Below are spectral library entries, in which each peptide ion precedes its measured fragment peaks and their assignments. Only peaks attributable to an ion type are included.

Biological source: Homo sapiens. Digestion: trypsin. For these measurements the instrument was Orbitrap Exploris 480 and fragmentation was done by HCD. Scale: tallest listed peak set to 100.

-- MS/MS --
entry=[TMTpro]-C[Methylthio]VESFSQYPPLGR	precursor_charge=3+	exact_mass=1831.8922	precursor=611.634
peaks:
917.487 [5] y8, 813.428 [7] y7-NH3,
769.354 [26] b4, 751.345 [20] b4-H2O,
741.359 [7] a4, 702.393 [17] y6,
682.323 [25] b3, 553.280 [18] b2,
539.330 [53] y5, 522.305 [10] y5-NH3,
454.211 [18] b1, 442.277 [24] y4,
426.216 [4] a1, 425.252 [4] y4-NH3,
345.225 [5] y3, 305.215 [14] intact tag,
270.169 [7] y5²⁺, 221.642 [4] y4²⁺,
216.098 [8] internal-SQ, 175.119 [10] y1,
136.076 [29] imm. Y, 120.081 [100] imm. F
Est. probability: 99%

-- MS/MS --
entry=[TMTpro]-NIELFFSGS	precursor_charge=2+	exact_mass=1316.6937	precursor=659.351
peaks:
921.535 [9] b5, 774.470 [32] b4,
661.384 [55] b3, 532.342 [19] b2,
504.343 [8] a2, 419.258 [10] b1,
305.215 [13] intact tag, 145.061 [19] y2-H2O,
120.081 [100] imm. F
Est. probability: 95%

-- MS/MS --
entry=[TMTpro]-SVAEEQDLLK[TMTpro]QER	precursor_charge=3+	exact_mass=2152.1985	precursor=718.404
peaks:
1090.693 [27] y6, 1063.525 [26] b7,
691.397 [22] b4, 562.353 [33] b3,
545.850 [30] y6²⁺, 491.316 [32] b2,
432.221 [18] y3, 392.247 [50] b1,
305.215 [100] intact tag, 175.119 [69] y1
Est. probability: 99%

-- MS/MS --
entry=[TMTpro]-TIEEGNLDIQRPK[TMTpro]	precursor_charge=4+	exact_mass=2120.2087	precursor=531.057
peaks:
648.388 [53] b3, 587.367 [17] y7²⁺,
548.372 [32] y2, 519.347 [55] b2,
501.336 [14] b2-H2O, 473.312 [24] y5²⁺,
451.320 [59] y1, 406.263 [100] b1,
305.215 [84] intact tag, 112.087 [16] imm. R-NH3
Est. probability: 99%